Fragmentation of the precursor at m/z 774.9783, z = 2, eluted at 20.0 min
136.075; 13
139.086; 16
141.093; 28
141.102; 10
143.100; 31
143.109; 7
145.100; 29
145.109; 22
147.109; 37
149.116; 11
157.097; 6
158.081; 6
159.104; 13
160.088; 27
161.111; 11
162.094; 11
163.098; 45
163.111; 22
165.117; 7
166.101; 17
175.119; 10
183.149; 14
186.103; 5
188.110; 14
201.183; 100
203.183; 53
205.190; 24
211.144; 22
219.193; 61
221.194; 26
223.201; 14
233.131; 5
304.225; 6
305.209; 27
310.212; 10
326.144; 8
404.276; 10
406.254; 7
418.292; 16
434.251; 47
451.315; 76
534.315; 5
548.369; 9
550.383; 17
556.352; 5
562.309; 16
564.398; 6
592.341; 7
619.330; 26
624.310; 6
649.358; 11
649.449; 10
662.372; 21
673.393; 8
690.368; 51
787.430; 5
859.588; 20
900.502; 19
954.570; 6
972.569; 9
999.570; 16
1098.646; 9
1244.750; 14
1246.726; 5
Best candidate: [iTRAQ8plex]-EQGAPIVVK[iTRAQ8plex]
Confidence: very high
PTMs: an iTRAQ 8-plex tag on the N-terminus and an iTRAQ 8-plex tag on K9
Calculated mass: 1547.9497 Da
Error: -4.9 ppm
Share of listed intensity explained: 31%
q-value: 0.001
Species: Microcystis aeruginosa
Observed mass: 1547.942 Da
Residues whose order the peaks leave open: none
Explained peaks: 305.209 is tag ion, 310.212 is internal PIV, 406.254 is a1, 434.251 is b1, 451.315 is y1, 534.315 is a2, 550.383 is y2, 562.309 is b2, 619.330 is b3, 649.449 is y3, 662.372 is a4, 690.368 is b4, 787.430 is b5, 859.588 is y5, 900.502 is b6, 999.570 is b7, 1098.646 is b8

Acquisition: Source organism: Microcystis aeruginosa. Sample conditions: strain: FACHB-905; material: cells; medium: BG-11 with varied phosphorus; time: 7 days; mixed conditions: phosphorus 5.4 mg/L (2 replicates), 0.054 mg/L (3 replicates), 0 mg/L (3 replicates); fraction: SCX fraction 6. Proteins were digested with trypsin. Mass spectrometer Q Exactive HF, fragmentation HCD.